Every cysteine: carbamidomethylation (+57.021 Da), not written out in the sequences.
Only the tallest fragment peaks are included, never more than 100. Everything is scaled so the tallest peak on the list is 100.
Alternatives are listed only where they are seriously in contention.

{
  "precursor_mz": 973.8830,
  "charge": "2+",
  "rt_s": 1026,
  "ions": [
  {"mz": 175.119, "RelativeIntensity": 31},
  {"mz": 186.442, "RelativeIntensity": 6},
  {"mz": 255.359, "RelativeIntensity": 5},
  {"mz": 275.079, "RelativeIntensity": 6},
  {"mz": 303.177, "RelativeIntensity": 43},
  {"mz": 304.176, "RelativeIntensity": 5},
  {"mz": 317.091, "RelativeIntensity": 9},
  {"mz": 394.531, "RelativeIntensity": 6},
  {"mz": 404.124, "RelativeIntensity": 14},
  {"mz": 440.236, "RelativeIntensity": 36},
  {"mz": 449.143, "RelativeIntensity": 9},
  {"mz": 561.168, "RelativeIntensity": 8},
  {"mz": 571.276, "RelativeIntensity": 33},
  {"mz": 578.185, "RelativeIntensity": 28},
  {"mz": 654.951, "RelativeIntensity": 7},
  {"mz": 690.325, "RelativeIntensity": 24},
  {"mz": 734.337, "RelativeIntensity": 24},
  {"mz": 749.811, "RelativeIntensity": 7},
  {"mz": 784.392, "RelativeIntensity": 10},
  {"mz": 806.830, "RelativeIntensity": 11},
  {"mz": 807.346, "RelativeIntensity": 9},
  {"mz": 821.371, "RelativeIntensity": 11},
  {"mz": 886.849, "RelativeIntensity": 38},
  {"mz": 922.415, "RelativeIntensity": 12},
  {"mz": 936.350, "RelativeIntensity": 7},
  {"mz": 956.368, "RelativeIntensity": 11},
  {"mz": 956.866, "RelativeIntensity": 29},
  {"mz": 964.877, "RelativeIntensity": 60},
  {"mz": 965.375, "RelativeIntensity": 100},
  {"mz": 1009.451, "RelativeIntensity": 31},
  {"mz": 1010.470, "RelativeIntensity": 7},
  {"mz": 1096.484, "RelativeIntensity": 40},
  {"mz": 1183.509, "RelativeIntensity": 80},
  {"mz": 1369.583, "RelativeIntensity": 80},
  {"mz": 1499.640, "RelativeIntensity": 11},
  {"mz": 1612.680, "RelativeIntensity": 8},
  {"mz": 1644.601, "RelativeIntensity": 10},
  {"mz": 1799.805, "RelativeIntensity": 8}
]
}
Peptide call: SSCNEGESSSTSYMHQR
Match probability: 0.99
Not ruled out: -
Monoisotopic mass: 1945.7531 Da
Mass error: -0.8 ppm
Cleavages seen: 14 of 16
Observed mass: 1945.751 Da
Order not shown by the fragments: G6-E7
Labelled peaks: 175.119 (y1), 275.079 (int. CN), 303.177 (y2), 317.091 (b3-H2O), 404.124 (int. CNE), 440.236 (y3), 449.143 (b4), 561.168 (b5-NH3), 571.276 (y4), 578.185 (b5), 734.337 (y5), 749.811 (y13^2), 806.830 (y14^2), 821.371 (y6), 886.849 (y15^2), 922.415 (y7), 964.877 (precursor-H2O^2), 965.375 (precursor-NH3^2), 1009.451 (y8), 1096.484 (y9), 1183.509 (y10), 1369.583 (y12), 1612.680 (y14), 1644.601 (b15)

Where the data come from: organism=Homo sapiens. Sample details: strain: U2OS; treatment: hydroxyurea; time: 2 h; extract: His10-SUMO-2 conjugate purification (denaturing). Enzyme used for proteolysis: trypsin. Fragmentation type: HCD.